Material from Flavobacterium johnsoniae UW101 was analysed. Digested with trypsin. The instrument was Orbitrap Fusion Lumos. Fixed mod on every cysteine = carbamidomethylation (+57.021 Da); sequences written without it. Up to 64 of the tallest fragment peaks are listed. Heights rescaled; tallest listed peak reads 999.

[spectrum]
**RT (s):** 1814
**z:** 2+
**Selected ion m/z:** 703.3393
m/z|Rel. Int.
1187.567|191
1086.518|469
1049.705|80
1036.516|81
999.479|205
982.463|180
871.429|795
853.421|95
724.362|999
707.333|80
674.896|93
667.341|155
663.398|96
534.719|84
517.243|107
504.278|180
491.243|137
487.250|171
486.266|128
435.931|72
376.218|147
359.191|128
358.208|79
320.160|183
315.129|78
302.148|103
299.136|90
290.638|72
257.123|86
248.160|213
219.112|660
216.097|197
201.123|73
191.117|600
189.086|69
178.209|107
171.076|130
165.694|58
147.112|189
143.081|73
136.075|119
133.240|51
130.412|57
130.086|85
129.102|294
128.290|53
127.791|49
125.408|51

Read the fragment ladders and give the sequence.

For the precursor at m/z 703.3393 in charge state 2+, the neutral mass is 1404.664 Da.

From the C-terminus, the y series, with water plus one proton (19.018) as its origin:
y1 147.112: +128.094 = K
y2 248.160: +101.048 = T
y3 376.218: +128.058 = Q
y4 504.278: +128.060 = Q
y5 667.341: +163.063 = Y
y6 724.362: +57.021 = G
y7 871.429: +147.067 = F
y8 999.479: +128.050 = Q
y9 1086.518: +87.039 = S
y10 1187.567: +101.049 = T
Subtracting the last y ion from MH+: 218.10 = possibly A + F

The b ladder begins at 1.007 (a proton) and is read from the N-terminus:
b2 219.112: +218.105 = possibly A + F
b3 320.160: +101.048 = T

So far the sequence reads [218.105 Da]TSQFGYQQTK, with masses in place of the unread parts.

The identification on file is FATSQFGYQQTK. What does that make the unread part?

Gap 218.105 -> FA (218.106)
Calculated mass 1404.667 Da; observed 1404.664 Da.

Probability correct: 0.99
Ion assignments: [(147.112, "y(1)"), (248.160, "y(2)"), (376.218, "y(3)"), (504.278, "y(4)"), (667.341, "y(5)"), (724.362, "y(6)"), (871.429, "y(7)"), (999.479, "y(8)"), (1086.518, "y(9)"), (1187.567, "y(10)"), (219.112, "b(2)"), (320.160, "b(3)"), (129.102, "y(1)-H2O"), (130.086, "y(1)-NH3"), (358.208, "y(3)-H2O"), (359.191, "y(3)-NH3"), (486.266, "y(4)-H2O"), (487.250, "y(4)-NH3"), (707.333, "y(6)-NH3"), (853.421, "y(7)-H2O"), (982.463, "y(8)-NH3"), (491.243, "y(8)-H2O^2+"), (302.148, "b(3)-H2O"), (517.243, "b(5)-H2O"), (191.117, "a(2)"), (171.076, "int(TS-H2O)"), (189.086, "int(TS)"), (216.097, "int(SQ)"), (257.123, "int(QQ)"), (136.075, "imm Y")]